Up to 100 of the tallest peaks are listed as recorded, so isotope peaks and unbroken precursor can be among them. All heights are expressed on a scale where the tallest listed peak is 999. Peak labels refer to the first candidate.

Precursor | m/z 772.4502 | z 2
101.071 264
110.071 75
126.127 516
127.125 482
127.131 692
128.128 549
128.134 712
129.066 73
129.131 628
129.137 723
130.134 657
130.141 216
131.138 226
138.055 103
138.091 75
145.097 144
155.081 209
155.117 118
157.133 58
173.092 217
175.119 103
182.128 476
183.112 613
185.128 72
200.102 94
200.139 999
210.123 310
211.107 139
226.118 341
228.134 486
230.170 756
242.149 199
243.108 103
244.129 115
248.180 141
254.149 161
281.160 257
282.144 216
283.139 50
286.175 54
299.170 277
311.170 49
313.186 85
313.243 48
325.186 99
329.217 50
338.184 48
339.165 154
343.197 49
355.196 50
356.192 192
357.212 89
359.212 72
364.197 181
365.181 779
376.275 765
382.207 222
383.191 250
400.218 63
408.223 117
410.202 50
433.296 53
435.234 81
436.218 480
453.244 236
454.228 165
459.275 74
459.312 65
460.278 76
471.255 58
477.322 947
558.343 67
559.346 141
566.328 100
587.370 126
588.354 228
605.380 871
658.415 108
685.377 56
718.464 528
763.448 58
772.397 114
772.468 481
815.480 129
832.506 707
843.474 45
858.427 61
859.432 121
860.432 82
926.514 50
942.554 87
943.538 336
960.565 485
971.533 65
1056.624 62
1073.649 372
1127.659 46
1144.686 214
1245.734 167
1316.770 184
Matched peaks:
200.139 → a2
477.322 → y2
605.380 → y3
376.275 → y1
230.170 → tag ion
129.137 → reporter ion
128.134 → reporter ion
832.506 → y5
127.131 → reporter ion
130.134 → reporter ion
129.131 → reporter ion
128.128 → reporter ion
718.464 → y4
126.127 → reporter ion
228.134 → b2
960.565 → y6
127.125 → reporter ion
1073.649 → y7
226.118 → int(ATA-H2O)
943.538 → y6-NH3
210.123 → b2-H2O
299.170 → b3
101.071 → a1
281.160 → b3-H2O
383.191 → b4-NH3
453.244 → b5-H2O
588.354 → y3-NH3
131.138 → reporter ion
382.207 → b4-H2O
173.092 → int(AT)
130.141 → reporter ion
282.144 → b3-NH3
1144.686 → y8
155.081 → int(AT-H2O)
242.149 → int(LQ)
356.192 → int(LQN)
1316.770 → y10
1245.734 → y9
454.228 → b5-NH3
145.097 → int(AT-CO)
211.107 → b2-NH3
815.480 → y5-NH3
587.370 → y3-H2O
244.129 → int(ATA)
243.108 → int(QN)
566.328 → b6-H2O
325.186 → int(LQT-H2O)
357.212 → int(ATAL)
942.554 → y6-H2O
313.186 → int(ALQ)
185.128 → int(AL)
459.312 → y2-H2O
400.218 → b4
1056.624 → y7-NH3
763.448 → precursor-H2O²⁺
471.255 → b5
157.133 → int(AL-CO)
286.175 → int(TAL)
343.197 → int(LQT)
1127.659 → y8-NH3
Candidates:
#1 QVATALQNLQTK[TMT6plex] [almost certain, 99%]
PTMs: a TMT 6/10/11-plex tag on K12
Calculated monoisotopic mass: 1542.8932 Da
Explained intensity: 76%
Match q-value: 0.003
Protein match: Vinculin (Vcl, Q64727)
Protein positions: 465-476
Precursor neutral mass: 1542.886 Da

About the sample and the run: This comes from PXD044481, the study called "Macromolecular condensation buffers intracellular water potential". This one is from Mus musculus. Sample conditions: material: primary lung fibroblasts; tmt channels: control, hypoosmotic, hyperosmotic, low temperature, high temperature (duplicates) mixed in one run. Cleaved with trypsin. Precursors were fragmented using HCD; instrument: Q Exactive.